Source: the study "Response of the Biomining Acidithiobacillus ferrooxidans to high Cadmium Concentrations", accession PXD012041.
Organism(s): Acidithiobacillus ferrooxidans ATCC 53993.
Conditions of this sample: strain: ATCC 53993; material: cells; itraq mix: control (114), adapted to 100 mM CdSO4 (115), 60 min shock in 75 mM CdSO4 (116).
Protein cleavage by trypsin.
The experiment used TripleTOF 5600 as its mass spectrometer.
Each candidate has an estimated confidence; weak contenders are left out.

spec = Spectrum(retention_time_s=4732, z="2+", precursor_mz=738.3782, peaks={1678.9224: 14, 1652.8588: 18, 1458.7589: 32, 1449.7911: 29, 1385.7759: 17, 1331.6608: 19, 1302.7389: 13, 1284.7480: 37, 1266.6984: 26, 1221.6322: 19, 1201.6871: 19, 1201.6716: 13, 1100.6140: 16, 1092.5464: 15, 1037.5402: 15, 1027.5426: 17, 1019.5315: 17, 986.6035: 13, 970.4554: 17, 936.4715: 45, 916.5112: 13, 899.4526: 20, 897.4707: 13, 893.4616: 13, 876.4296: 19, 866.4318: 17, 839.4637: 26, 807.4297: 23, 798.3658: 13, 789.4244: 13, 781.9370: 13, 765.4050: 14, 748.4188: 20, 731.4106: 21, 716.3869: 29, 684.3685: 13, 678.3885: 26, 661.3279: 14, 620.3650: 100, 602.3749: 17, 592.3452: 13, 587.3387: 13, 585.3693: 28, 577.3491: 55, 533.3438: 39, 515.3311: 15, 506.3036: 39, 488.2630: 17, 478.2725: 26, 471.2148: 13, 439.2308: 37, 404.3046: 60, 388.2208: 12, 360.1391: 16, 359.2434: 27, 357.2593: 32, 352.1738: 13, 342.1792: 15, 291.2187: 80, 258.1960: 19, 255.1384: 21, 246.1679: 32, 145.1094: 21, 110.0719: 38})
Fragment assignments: y3 +SHV (342.1792); y4 +P (439.2308); y7 +EET (798.3658); y9 +AT (970.4554); b2 +(itraq4)-TL (359.2434); b3 +F (506.3036); b4 +A (577.3491); b5 +T (678.3885); b6 +E (807.4297); b7 +E (936.4715); b8 +T (1037.5402); b10 +PS (1221.6322); b6-H2O (789.4244); b8-H2O (1019.5315); int(TEE) (360.1391); immonium H (110.0719); cleaved tag (145.1094)
Rank 1: (itraq4)-TLFATEETPSHV - 0.99
Theoretical neutral mass: 1474.7426 Da
Error: -0.5 ppm
Share of listed intensity explained: 29%
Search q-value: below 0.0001
Measured neutral mass: 1474.742 Da
Residues the ladder does not order: T1-L2, H11-V12